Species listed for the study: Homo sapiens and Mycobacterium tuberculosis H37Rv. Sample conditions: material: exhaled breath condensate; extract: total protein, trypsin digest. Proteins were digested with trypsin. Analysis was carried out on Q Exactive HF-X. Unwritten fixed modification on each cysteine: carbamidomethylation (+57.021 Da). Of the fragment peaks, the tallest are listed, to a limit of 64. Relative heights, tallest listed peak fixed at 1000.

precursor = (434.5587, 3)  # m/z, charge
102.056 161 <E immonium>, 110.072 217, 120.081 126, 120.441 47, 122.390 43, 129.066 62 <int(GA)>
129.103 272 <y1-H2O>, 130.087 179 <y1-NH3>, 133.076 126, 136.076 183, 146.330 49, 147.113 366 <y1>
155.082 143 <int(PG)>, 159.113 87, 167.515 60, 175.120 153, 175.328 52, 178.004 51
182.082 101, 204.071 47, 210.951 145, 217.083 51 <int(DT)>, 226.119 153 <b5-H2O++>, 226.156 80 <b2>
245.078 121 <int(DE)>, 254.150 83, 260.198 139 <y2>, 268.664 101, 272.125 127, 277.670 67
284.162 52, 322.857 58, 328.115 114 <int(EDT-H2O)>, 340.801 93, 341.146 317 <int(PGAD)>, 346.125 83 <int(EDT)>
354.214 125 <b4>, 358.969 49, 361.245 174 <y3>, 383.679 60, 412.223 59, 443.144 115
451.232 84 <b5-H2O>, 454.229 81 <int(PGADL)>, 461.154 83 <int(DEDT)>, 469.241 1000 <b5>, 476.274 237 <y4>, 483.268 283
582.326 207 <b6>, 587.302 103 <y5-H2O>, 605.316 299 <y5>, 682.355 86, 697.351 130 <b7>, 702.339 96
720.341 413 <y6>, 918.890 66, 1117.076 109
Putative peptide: KPGADLDEDTIK (very high, 99%)
Molecular formula: C55H92N14O22
Backbone bonds with an ion: 9 of 11
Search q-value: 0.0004
Protein match: Long-chain-fatty-acid--CoA ligase FadD13 (fadD2, P95227)
Location: 511-522